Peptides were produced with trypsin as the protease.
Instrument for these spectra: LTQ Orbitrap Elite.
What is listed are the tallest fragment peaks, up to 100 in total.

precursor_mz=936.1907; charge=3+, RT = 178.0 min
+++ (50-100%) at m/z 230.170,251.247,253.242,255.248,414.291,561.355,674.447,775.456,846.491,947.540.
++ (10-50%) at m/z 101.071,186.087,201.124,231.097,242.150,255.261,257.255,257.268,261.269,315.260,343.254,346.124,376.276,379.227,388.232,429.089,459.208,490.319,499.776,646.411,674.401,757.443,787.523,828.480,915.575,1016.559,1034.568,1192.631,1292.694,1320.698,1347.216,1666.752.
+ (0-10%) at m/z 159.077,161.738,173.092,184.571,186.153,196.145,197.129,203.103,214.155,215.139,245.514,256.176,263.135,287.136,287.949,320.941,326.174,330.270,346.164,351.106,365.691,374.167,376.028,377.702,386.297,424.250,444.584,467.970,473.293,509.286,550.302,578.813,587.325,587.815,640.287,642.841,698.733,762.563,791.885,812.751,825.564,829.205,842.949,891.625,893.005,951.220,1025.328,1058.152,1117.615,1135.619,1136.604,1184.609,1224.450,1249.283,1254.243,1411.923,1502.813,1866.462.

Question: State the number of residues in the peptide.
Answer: The peptide is 22 residues long.

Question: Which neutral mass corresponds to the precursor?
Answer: Using (m/z − 1.00728) × 3, the mass is 2805.550 Da.

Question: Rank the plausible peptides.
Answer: [+229.1629]-LAPYTATSTGQITEDLQLLANK[+229.1629] (prob. 0.99)

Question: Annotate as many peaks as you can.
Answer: [(101.071, "immonium Q"), (159.077, "TG internal"), (173.092, "TA internal"), (186.087, "GQ internal"), (197.129, "IT-H2O internal"), (203.103, "TE-CO internal"), (214.155, "QI-CO internal"), (215.139, "IT internal"), (230.170, "cleaved tag"), (231.097, "TE internal"), (242.150, "QI internal"), (287.136, "TGQ internal"), (315.260, "a1"), (343.254, "b1"), (346.124, "TED internal"), (374.167, "STGQ internal"), (376.276, "y1"), (386.297, "a2"), (414.291, "b2"), (459.208, "ITED internal"), (473.293, "y2-NH3"), (490.319, "y2"), (561.355, "y3"), (646.411, "a4"), (674.401, "b4"), (757.443, "b5-H2O"), (775.456, "b5"), (787.523, "y5"), (828.480, "b6-H2O"), (846.491, "b6"), (915.575, "y6"), (947.540, "b7"), (1016.559, "y17^2+"), (1034.568, "b8"), (1117.615, "b9-H2O"), (1135.619, "b9"), (1192.631, "b10"), (1320.698, "b11")]

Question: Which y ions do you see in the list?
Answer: y1, y2, y3, y5, y6 and y17.

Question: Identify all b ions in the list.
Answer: b1, b2, b4, b5, b6, b7, b8, b9, b10 and b11.

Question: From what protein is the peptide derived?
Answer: Apolipoprotein Eb (A0A3Q2DAB1), residues 157 to 178.